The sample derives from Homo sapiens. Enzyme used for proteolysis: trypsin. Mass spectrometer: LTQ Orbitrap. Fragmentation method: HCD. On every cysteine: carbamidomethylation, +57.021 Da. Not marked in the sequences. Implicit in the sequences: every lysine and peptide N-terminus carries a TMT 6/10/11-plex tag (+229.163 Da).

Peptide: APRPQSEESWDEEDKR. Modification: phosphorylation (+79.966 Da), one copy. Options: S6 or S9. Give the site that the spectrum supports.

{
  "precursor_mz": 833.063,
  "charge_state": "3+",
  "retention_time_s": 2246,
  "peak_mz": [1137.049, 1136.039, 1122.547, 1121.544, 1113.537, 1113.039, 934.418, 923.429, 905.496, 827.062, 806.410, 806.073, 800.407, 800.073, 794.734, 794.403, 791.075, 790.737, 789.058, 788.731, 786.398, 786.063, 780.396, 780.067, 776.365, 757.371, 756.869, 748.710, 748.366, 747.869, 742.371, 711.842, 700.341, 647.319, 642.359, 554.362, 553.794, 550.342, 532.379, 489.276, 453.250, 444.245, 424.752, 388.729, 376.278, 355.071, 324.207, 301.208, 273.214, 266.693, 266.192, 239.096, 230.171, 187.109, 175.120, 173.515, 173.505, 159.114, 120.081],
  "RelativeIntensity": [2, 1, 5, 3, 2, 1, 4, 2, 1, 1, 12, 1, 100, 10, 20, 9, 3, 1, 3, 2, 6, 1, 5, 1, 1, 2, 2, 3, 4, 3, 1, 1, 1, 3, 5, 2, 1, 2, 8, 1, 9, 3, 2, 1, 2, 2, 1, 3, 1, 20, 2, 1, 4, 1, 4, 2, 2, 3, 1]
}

Checked against y8++ at 647.319, y9++ at 711.842 and y10++ at 776.365: S6 fits, no fit for S9. Modification site S6, peptide APRPQS(+79.97)EESWDEEDKR.

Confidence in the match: 99%
Labelled peaks:
y1+	175.12
y2+	532.38
y2++	266.69
y3++	324.21
y4++	388.73
y5+	905.50
y5++	453.25
y8++	647.32
y9++	711.84
y10++	776.37
b1+	301.21
b3+	554.36
y5-H2O++	444.25
y13-H3PO4++	923.43
b6-H3PO4++	424.75
b7-H3PO4++	489.28
b8-H3PO4++	553.79
b11-H3PO4++	747.87
b14-H3PO4++	934.42
a1+	273.21
parent-H3PO4+++	800.41
parent-H2O+++	827.06
cleaved tag	230.17
b11-H3PO4++ iso1	748.37